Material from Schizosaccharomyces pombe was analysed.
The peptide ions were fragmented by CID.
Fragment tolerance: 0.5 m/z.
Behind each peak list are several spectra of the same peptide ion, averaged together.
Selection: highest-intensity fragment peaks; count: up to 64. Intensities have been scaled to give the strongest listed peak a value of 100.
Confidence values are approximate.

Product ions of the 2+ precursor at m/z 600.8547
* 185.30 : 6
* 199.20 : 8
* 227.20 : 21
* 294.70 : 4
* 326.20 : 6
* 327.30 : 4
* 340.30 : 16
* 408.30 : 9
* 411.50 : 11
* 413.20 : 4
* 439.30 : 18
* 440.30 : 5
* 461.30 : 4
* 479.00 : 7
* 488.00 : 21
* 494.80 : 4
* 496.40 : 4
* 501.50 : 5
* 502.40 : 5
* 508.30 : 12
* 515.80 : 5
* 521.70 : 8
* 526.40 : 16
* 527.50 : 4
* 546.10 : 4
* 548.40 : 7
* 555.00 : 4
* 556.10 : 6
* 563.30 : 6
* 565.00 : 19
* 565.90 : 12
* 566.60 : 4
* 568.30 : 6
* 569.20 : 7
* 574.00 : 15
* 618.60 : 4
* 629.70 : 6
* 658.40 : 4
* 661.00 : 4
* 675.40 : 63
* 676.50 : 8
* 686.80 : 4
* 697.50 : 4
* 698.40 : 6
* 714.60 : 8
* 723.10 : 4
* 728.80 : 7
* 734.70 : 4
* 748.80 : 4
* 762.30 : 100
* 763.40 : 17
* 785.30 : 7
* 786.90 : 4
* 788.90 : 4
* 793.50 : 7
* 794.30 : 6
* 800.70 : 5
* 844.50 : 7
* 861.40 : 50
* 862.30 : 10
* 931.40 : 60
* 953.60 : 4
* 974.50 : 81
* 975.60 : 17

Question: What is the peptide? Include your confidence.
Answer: IIIVSPGIC(cam)TK (confidence 99%)

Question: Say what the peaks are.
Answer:
199.20,a2
227.20,b2
340.30,b3
408.30,y3
411.50,a4
439.30,b4
440.30,b4 isotope
488.00,y9++
508.30,b5-H2O
526.40,b5
527.50,b5 isotope
658.40,y6-NH3
675.40,y6
676.50,y6 isotope
762.30,y7
763.40,y7 isotope
793.50,b8
844.50,y8-NH3
861.40,y8
862.30,y8 isotope
953.60,b9
974.50,y9
975.60,y9 isotope

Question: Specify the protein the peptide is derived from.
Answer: Isoamyl acetate-hydrolyzing esterase (iah1, O74648), residues 140 to 150.

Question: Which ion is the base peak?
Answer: Ion y7 is the peak at m/z 762.30: the last 7 residues (SPGICTK), charge 1+.

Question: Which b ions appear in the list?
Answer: b2, b3, b4, b5, b8 and b9.